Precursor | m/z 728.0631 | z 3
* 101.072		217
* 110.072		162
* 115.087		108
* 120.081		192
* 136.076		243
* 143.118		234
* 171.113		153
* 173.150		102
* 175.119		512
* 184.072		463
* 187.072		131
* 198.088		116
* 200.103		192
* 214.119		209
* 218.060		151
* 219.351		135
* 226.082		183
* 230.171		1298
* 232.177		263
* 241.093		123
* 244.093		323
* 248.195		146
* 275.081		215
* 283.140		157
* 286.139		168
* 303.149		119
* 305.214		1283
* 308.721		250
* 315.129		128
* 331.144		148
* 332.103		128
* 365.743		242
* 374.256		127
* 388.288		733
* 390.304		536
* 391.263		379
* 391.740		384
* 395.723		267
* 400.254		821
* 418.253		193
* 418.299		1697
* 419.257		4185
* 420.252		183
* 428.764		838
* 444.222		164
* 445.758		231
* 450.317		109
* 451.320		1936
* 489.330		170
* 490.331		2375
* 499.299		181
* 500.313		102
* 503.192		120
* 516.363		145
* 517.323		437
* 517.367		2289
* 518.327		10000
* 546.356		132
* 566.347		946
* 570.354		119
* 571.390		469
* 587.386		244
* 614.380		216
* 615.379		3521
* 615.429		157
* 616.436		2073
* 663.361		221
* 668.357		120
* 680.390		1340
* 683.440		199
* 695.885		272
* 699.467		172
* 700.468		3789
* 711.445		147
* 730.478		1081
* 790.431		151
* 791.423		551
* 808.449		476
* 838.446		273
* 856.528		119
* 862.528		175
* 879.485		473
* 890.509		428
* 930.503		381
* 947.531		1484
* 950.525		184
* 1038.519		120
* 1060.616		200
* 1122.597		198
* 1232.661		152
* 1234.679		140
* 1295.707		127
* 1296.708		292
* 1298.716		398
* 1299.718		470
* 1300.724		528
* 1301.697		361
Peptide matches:
  (tmtpro)-IVVNC(cam)GIGDAAQNDK(tmtpro) [99%]
Calculated mass: 2181.1709 Da
Precursor error: -1.6 ppm
Intensity explained: 32%
Bonds covered: 13 of 14
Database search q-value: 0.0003
Species: Arabidopsis thaliana
Observed mass: 2181.167 Da
Residues whose order the peaks leave open: G8-D9
Annotation: 101.072: Imm-Q; 244.093: int GDA; 286.139: int IGD; 305.214: intact tag; 315.129: int GDAA; 331.144: int C(cam)GI; 332.103: int NC(cam)G; 390.304: a1+; 395.723: y4-H2O++; 418.299: b1+; 451.320: y1+; 517.367: b2+; 566.347: y2+; 616.436: b3+; 663.361: y3-NH3+; 680.390: y3+; 730.478: b4+; 790.431: y4-H2O+; 791.423: y4-NH3+; 808.449: y4+; 879.485: y5+; 890.509: b5+; 930.503: b6-NH3+; 947.531: b6+; 950.525: y6+; 1060.616: b7+; 1232.661: b9+

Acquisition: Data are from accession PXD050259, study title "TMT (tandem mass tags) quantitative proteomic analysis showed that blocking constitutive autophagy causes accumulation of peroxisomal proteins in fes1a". organism=Arabidopsis thaliana. Proteolysis: trypsin. Instrument: Q Exactive HF (fragmentation by HCD).